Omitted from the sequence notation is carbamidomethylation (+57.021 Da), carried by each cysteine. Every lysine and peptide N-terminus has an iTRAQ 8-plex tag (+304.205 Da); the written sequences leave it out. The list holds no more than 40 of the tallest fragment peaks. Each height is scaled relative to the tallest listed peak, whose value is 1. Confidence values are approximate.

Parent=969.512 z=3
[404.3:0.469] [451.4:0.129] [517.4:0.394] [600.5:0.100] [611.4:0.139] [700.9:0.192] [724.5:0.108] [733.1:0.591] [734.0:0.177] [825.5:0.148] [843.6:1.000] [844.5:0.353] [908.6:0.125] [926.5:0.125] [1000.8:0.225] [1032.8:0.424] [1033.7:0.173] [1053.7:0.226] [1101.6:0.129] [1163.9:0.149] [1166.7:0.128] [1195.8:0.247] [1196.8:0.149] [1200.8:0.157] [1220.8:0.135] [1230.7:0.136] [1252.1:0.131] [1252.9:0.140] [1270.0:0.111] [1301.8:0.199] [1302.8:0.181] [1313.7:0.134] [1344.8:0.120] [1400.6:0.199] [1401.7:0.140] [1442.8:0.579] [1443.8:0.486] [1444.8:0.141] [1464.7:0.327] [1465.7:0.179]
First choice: VLPNDPLFLEPHEEM(ox)TLCK (0.99)
Modifications: oxidation on M15
Molecular formula: C116[13C]14H208N30[15N]2O38S2
Monoisotopic mass: 2905.5179 Da
Intensity explained: 69%
Backbone bonds with an ion: 13 of 18
From protein: Cyclin-H (Ccnh, Q9R1A0)
Precursor neutral mass: 2905.514 Da
Interpreted peaks:
b1: 404.3
y1: 451.4
b2: 517.4
y2: 611.4
y3: 724.5
y9++: 733.1
y4: 825.5
b5: 843.6
b5 isotope: 844.5
y14++: 1032.8
b7: 1053.7
y6: 1101.6
y17++: 1195.8
b8: 1200.8
y7: 1230.7
y18++: 1252.1
b9: 1313.7
b10: 1442.8
b10 isotope: 1443.8
y9: 1464.7
y9 isotope: 1465.7

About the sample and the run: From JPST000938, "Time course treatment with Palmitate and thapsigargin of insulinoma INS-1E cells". Origin (species): Rattus rattus. Protein digestion was performed with trypsin. Fragmentation: CID; instrument: LTQ Orbitrap Velos. Fragment masses are of low resolution, good to about 0.5 m/z.